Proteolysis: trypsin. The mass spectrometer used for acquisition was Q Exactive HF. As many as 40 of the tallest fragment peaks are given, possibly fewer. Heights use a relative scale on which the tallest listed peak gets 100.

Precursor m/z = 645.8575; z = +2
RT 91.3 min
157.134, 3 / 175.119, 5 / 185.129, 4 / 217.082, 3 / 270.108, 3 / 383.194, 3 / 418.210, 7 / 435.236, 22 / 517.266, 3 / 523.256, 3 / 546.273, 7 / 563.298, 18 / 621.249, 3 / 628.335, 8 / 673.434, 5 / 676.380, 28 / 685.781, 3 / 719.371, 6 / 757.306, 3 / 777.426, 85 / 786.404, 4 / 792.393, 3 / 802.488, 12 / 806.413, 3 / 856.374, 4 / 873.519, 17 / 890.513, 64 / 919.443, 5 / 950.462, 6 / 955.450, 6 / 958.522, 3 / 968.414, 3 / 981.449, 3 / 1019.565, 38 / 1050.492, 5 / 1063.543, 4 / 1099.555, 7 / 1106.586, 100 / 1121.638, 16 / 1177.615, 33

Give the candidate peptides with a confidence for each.
LASELTLQPYR, 99%

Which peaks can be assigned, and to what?
157.13 -> a2+, 175.12 -> y1+, 185.13 -> b2+, 217.08 -> internal-SE, 383.19 -> b4-H2O+, 418.21 -> y3-NH3+, 435.24 -> y3+, 546.27 -> y4-NH3+, 563.30 -> y4+, 676.38 -> y5+, 777.43 -> y6+, 890.51 -> y7+, 1106.59 -> y9+, 1177.62 -> y10+

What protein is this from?
Uroporphyrinogen decarboxylase (BN1205_083680, B9QE51, Toxoplasma gondii), residues 320 to 330.

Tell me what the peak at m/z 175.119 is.
m/z 175.119 = y1+; the last residue (R), charge 1+.